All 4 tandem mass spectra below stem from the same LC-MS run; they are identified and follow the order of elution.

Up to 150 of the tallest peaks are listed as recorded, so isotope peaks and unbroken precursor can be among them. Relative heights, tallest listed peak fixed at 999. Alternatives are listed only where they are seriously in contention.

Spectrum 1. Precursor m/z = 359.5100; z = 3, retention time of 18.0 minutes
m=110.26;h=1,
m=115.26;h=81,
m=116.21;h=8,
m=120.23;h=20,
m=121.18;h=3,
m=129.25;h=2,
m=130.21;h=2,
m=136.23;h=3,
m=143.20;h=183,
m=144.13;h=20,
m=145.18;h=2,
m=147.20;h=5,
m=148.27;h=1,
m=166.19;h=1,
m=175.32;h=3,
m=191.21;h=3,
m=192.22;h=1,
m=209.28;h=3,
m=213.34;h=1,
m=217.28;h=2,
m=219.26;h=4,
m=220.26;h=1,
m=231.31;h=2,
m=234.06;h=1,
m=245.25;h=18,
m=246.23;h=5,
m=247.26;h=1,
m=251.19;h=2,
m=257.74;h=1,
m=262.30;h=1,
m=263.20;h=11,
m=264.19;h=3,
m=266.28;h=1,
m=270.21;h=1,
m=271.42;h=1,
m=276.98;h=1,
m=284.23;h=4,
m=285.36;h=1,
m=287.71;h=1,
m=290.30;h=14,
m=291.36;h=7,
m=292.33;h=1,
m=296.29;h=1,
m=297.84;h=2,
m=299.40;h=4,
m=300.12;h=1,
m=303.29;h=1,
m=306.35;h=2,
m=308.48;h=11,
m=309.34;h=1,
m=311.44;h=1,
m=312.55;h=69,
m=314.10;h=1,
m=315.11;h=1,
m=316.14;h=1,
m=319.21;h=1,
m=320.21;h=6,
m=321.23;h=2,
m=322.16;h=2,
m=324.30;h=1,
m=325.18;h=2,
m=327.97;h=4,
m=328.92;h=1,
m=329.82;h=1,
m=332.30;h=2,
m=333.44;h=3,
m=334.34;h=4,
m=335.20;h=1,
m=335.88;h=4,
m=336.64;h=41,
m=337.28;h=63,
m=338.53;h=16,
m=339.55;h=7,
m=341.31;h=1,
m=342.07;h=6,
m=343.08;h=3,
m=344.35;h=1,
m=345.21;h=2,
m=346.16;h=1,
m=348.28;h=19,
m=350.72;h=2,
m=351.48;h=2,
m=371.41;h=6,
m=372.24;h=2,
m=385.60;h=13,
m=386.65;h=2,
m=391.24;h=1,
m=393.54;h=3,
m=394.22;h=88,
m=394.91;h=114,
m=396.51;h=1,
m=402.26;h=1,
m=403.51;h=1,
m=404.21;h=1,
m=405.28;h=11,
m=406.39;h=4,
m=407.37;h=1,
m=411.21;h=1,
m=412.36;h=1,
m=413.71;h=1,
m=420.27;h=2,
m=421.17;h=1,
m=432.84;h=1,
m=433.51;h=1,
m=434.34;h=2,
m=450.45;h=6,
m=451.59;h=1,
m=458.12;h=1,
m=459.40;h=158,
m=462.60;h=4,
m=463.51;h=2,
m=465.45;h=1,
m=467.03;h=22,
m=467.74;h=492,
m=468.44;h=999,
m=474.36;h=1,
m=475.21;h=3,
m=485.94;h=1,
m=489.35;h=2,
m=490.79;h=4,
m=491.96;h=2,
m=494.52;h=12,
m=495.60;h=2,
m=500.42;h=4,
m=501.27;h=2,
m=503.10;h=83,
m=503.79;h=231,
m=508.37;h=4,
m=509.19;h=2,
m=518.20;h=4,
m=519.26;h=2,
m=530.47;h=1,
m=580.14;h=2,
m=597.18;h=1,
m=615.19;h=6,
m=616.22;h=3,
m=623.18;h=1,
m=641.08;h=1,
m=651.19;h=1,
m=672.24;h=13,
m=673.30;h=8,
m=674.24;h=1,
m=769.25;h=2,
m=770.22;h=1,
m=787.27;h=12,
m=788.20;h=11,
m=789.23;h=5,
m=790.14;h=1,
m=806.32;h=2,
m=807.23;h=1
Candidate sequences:
#1 AAFN(deam)GPYAHK (prob. 99%)
Share of listed intensity explained: 34%
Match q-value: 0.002
Ion assignments: 115.26 a2 | 120.23 imm F | 143.20 b2 | 312.55 y8+++ | 336.64 y6++ | 394.22 y7++ | 467.74 y8++ | 503.10 y9++

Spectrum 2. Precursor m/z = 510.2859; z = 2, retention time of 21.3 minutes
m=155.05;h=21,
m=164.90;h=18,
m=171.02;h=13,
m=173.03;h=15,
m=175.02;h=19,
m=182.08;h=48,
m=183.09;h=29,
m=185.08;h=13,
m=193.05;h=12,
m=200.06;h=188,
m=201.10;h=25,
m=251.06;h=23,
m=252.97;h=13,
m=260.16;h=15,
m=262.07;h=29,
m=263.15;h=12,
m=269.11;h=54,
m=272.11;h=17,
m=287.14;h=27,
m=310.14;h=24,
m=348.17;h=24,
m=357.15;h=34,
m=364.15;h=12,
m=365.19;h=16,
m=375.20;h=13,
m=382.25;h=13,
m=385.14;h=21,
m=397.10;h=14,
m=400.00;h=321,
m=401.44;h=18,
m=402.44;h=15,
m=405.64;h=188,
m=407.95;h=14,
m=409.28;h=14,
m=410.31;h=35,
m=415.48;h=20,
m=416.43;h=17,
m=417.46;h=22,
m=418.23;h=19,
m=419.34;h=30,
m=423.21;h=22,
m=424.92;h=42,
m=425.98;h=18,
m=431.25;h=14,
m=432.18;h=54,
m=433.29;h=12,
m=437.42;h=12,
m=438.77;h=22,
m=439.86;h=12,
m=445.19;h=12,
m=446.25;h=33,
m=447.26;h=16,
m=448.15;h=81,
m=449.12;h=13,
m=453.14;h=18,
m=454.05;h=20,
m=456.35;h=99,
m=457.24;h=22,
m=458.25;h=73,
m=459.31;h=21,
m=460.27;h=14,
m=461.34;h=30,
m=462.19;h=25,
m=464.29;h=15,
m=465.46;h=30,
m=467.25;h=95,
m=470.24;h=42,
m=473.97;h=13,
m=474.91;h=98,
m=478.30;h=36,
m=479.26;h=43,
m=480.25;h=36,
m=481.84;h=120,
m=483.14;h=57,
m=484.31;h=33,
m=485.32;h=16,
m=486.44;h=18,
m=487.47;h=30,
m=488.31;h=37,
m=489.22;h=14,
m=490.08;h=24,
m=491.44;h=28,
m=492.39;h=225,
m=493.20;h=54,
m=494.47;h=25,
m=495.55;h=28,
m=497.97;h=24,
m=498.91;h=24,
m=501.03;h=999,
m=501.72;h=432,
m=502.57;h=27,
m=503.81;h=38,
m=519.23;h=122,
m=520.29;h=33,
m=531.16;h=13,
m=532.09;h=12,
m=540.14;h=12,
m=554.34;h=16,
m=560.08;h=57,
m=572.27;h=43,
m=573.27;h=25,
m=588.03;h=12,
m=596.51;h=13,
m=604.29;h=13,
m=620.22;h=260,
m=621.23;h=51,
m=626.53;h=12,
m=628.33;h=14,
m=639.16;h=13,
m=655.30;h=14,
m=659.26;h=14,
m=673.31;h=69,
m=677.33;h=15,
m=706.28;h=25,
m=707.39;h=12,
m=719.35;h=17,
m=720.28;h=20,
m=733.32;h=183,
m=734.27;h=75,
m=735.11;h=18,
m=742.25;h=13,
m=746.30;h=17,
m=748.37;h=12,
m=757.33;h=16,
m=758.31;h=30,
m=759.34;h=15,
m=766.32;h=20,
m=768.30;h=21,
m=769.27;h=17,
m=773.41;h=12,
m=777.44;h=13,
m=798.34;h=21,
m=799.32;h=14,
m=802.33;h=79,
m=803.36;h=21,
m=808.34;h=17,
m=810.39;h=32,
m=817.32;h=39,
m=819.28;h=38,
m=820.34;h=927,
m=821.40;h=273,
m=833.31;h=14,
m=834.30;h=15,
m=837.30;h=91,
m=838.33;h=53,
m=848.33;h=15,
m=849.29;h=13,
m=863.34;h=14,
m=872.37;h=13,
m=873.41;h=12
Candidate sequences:
#1 AKSLTAWSR (prob. 99%)
Share of listed intensity explained: 50%
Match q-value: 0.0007
Peptide ends: one end was not made by the enzyme
Ion assignments: 182.08 b2-H2O | 200.06 b2 | 262.07 y2 | 269.11 b3-H2O | 287.14 b3 | 400.00 b4 | 448.15 y3 | 449.12 y3 isotope | 474.91 y8++ | 501.03 p-H2O++ | 519.23 y4 | 520.29 y4 isotope | 572.27 b6 | 620.22 y5 | 621.23 y5 isotope | 733.32 y6 | 734.27 y6 isotope | 758.31 b7 | 759.34 b7 isotope | 802.33 y7-H2O | 820.34 y7 | 821.40 y7 isotope

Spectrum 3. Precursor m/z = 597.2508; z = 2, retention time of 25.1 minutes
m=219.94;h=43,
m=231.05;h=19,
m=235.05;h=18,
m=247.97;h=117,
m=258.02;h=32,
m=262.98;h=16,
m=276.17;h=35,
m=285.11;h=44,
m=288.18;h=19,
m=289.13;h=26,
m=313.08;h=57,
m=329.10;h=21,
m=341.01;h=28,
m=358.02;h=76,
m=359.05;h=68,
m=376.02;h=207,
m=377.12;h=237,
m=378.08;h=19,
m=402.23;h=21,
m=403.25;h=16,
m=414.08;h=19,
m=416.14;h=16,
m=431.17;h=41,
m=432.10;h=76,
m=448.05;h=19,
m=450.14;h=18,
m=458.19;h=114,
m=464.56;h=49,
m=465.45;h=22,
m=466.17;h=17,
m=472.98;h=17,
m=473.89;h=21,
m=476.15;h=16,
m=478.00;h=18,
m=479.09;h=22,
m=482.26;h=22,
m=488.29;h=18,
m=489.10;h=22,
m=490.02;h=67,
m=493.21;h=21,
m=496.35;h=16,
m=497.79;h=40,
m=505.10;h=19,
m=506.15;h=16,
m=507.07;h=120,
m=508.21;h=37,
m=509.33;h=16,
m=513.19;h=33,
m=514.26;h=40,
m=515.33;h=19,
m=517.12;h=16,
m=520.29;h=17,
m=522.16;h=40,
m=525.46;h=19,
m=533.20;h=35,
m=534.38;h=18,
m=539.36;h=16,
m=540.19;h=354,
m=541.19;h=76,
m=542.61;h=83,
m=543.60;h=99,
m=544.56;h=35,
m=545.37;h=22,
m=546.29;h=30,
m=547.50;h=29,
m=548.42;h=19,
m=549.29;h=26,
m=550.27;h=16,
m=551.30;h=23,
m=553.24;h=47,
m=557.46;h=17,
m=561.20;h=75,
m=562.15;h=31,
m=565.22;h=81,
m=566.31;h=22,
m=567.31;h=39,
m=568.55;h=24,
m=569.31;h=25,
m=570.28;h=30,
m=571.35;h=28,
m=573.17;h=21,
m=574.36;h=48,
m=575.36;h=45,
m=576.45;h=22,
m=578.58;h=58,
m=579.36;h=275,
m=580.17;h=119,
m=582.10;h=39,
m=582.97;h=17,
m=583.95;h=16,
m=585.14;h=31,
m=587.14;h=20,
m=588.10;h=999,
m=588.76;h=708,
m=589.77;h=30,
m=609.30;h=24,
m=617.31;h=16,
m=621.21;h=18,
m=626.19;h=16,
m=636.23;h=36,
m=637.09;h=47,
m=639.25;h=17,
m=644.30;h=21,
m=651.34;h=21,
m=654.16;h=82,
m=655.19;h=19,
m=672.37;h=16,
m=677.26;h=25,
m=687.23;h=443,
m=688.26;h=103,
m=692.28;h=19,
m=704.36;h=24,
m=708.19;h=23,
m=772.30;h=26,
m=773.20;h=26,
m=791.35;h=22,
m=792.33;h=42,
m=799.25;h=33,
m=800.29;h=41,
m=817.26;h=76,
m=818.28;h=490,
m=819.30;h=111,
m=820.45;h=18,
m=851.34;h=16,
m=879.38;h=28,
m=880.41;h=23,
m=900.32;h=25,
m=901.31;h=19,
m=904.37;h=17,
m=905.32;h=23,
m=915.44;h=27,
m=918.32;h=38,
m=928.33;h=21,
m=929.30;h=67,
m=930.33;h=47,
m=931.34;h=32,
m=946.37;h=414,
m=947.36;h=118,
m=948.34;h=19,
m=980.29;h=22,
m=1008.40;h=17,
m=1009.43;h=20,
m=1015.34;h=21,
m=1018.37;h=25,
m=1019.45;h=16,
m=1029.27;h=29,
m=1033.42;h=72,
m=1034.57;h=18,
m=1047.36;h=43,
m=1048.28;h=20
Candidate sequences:
#1 C(cam)SQMFYTEK (prob. 99%)
Share of listed intensity explained: 53%
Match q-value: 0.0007
Peptide ends: one end was not made by the enzyme
Ion assignments: 247.97 b2 | 258.02 y2-H2O | 276.17 y2 | 358.02 b3-H2O | 376.02 b3 | 377.12 y3 | 378.08 y3 isotope | 489.10 b4-H2O | 490.02 b4-NH3 | 507.07 b4 | 508.21 b4 isotope | 522.16 y4-H2O | 540.19 y4 | 541.19 y4 isotope | 588.10 p-H2O++ | 636.23 b5-H2O | 637.09 b5-NH3 | 654.16 b5 | 655.19 b5 isotope | 687.23 y5 | 688.26 y5 isotope | 799.25 b6-H2O | 817.26 b6 | 818.28 y6 | 819.30 y6 isotope | 900.32 b7-H2O | 918.32 b7 | 928.33 y7-H2O | 929.30 y7-NH3 | 930.33 y7-NH3 isotope | 946.37 y7 | 947.36 y7 isotope | 1015.34 y8-H2O | 1029.27 b8-H2O | 1033.42 y8 | 1034.57 y8 isotope | 1047.36 b8 | 1048.28 b8 isotope

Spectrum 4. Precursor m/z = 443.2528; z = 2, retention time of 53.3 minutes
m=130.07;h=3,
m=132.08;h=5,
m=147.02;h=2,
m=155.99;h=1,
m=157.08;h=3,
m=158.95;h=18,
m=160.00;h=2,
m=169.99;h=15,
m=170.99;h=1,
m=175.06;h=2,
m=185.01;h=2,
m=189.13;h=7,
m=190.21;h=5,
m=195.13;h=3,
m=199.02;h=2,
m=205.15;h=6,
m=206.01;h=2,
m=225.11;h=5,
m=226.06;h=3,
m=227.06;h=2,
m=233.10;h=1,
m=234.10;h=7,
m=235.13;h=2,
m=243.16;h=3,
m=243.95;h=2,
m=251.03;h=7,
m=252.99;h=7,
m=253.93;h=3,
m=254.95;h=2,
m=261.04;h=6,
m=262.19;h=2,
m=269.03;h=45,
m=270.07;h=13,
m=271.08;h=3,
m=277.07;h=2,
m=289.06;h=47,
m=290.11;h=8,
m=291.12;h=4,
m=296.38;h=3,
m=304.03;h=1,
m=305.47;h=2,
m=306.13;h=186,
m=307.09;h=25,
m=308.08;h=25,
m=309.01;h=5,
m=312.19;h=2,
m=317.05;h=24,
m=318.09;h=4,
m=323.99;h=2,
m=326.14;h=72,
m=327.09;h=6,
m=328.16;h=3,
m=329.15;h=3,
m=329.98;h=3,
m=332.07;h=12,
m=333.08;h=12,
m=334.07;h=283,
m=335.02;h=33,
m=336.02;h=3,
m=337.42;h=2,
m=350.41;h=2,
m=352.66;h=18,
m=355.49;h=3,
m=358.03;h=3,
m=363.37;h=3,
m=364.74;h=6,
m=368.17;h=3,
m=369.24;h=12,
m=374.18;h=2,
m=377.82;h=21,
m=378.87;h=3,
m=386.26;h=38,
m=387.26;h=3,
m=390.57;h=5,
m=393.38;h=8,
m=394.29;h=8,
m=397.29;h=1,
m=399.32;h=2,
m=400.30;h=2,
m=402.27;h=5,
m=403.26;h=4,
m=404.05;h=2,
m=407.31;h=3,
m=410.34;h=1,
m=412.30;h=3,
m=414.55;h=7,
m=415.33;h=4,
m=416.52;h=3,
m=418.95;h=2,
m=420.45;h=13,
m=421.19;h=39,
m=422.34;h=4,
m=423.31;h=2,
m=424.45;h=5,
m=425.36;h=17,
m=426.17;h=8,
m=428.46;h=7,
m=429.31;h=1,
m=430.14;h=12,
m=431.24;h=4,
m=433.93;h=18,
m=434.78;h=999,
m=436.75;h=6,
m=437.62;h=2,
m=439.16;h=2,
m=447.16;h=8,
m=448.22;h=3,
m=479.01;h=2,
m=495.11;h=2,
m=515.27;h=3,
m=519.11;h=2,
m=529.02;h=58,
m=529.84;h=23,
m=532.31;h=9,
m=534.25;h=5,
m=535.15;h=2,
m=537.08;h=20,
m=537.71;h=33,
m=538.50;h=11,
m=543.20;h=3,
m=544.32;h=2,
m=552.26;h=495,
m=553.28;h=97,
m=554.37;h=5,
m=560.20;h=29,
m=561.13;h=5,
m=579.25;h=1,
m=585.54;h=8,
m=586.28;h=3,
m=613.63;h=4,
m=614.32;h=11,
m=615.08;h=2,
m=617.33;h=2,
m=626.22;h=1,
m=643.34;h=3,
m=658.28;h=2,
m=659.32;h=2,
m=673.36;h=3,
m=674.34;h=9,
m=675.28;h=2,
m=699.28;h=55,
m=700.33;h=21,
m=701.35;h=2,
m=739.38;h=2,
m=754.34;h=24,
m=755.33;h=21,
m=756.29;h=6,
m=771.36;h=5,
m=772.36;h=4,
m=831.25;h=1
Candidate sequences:
#1 WFILGHL (prob. 98%)
Share of listed intensity explained: 43%
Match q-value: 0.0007
Peptide ends: one end was not made by the enzyme
Ion assignments: 269.03 y2 | 306.13 a2 | 308.08 y3-H2O | 317.05 b2-NH3 | 326.14 y3 | 334.07 b2 | 421.19 y4-H2O | 422.34 y4-H2O isotope | 552.26 y5 | 553.28 y5 isotope | 560.20 b4 | 561.13 b4 isotope | 699.28 y6 | 700.33 y6 isotope | 754.34 b6

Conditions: Synthetic tryptic peptides representing human proteins were made in pools of about 1,000 peptides and measured by LC-MS/MS. Runs differ by peptide pool and by fragmentation method (HCD, CID, ETD, EThCD), to build a spectral library for deep-learning spectrum prediction. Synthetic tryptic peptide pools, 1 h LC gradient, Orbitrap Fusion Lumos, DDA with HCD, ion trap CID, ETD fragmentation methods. Sample conditions: run type: standard; material: synthetic tryptic peptide pool. The fragments were produced by CID. Expect fragment mass errors of up to 0.5 m/z. These are synthetic peptides, not a digest.